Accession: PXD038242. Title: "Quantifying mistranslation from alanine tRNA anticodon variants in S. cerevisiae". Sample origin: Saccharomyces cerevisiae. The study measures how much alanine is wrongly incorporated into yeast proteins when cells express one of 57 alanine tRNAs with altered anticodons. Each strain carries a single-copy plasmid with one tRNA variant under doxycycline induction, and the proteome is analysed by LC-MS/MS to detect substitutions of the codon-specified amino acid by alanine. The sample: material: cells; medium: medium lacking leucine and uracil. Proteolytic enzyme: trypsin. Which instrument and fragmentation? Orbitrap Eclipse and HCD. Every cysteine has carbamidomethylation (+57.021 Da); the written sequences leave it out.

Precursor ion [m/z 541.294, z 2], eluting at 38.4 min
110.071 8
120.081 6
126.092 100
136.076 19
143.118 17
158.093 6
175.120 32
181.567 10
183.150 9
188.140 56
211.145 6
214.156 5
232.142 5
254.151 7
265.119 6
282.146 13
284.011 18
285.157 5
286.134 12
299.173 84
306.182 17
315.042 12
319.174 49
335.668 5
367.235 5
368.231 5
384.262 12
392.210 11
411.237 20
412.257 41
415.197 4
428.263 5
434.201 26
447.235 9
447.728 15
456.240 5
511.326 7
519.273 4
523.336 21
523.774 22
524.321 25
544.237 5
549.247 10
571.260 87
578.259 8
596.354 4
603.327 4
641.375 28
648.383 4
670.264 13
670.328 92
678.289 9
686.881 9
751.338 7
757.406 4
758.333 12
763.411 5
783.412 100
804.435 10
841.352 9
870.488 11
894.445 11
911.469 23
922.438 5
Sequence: K(ac)QIVHDSGR
Match confidence: very high
Modified residues: acetylation on K1
Chemical formula: C45H76N16O15
Intensity explained: 64%
Cleavages seen: 8 of 8
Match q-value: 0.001
Precursor neutral mass: 1080.573 Da
Order not shown by the fragments: none
Assigned peaks: 110.071: immonium H | 126.092: immonium K(ac)-NH3 | 143.118: a1 | 158.093: y1-NH3 | 175.120: y1 | 232.142: y2 | 282.146: b2-NH3 | 286.134: y5^2+ | 299.173: b2 | 319.174: y3 | 335.668: y6^2+ | 384.262: a3 | 392.210: y7^2+ | 412.257: b3 | 434.201: y4 | 447.235: y8-H2O^2+ | 447.728: y8-NH3^2+ | 456.240: y8^2+ | 511.326: b4 | 571.260: y5 | 648.383: b5 | 670.328: y6 | 763.411: b6 | 783.412: y7 | 894.445: y8-NH3 | 911.469: y8